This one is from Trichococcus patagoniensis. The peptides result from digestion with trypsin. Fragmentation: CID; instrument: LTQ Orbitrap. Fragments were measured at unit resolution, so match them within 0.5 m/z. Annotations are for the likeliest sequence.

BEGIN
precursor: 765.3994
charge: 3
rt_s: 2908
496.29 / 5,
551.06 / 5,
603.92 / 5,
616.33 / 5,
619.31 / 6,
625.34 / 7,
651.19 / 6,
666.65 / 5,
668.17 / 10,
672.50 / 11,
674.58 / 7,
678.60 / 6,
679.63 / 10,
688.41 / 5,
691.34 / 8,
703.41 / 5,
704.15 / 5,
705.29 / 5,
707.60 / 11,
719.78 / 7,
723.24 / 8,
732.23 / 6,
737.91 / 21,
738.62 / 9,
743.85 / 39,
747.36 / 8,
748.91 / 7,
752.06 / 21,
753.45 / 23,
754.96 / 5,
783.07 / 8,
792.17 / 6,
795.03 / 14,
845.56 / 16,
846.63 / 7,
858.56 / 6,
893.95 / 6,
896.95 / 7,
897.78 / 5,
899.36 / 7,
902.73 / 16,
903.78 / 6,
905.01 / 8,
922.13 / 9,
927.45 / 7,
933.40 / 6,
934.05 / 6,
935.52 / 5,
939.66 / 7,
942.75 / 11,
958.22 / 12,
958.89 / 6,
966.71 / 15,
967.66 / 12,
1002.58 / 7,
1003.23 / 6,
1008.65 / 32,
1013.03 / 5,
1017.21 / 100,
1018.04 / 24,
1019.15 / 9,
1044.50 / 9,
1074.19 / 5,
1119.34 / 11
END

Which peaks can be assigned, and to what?
1017.21 = y19^2+, 1008.65 = y19-18^2+ or a9, 958.22 = y18-18^2+, 668.17 = y6, 1044.50 = y10, 705.29 = b6, 496.29 = y4, 1074.19 = y20^2+, 703.41 = y13^2+

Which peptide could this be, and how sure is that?
M(ox)ITQNTALFTIFGATGDLAHR
Estimated confidence: 0.99
Other possibilities: -

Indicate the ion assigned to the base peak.
mz=1017.21; ion=y19^2+; description=the last 19 residues (TQNTALFTIFGATGDLAHR), charge 2+

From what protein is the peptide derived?
Glucose-6-phosphate 1-dehydrogenase (zwf, A0A2T5ILC9), residues 1 to 21.

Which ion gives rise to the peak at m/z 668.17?
What appears at m/z 668.17 is y6, namely the last 6 residues (GDLAHR), charge 1+.